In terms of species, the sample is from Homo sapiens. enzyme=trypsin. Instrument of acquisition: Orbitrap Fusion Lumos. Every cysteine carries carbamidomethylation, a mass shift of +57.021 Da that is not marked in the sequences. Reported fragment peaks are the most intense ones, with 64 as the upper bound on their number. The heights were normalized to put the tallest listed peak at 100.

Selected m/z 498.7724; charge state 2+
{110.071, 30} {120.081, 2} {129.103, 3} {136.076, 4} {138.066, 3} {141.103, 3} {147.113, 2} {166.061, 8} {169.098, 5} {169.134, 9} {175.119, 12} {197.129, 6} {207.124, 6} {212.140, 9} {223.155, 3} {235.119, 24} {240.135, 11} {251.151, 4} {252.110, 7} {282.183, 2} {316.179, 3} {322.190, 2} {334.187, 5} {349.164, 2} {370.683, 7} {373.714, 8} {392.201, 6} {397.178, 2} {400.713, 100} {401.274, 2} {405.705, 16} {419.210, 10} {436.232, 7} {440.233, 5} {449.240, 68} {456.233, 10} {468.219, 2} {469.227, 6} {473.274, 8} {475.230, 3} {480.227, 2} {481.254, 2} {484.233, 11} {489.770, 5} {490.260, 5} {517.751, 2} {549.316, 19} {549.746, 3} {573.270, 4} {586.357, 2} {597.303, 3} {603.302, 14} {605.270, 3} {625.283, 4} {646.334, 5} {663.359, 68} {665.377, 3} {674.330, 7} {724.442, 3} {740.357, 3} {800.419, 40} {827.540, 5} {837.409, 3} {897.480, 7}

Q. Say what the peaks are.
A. 175.119 y1; 322.190 y2; 436.232 y3; 549.316 y4; 663.359 y5; 800.419 y6; 400.713 y6 2+; 897.480 y7; 449.240 y7 2+; 197.129 b2; 334.187 b3; 419.210 y3-NH3; 646.334 y5-NH3; 392.201 y6-NH3 2+; 316.179 b3-H2O; 169.134 a2; 489.770 prec-H2O 2+; 490.260 prec-NH3 2+; 207.124 internal-PH-CO; 235.119 internal-PH; 252.110 internal-HN; 349.164 internal-PHN; 110.071 imm H; 120.081 imm F

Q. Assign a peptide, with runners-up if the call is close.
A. VPHNINFR
Confidence: 0.99

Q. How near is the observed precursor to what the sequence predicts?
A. Against the calculated m/z of 498.7723, the error is +0.1 ppm.

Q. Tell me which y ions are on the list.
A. y1, y2, y3, y4, y5, y6 and y7.

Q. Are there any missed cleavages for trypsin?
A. There are none.

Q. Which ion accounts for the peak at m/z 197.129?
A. The peak at m/z 197.129 is the ion b2, which here means the first 2 residues (VP), charge 1+.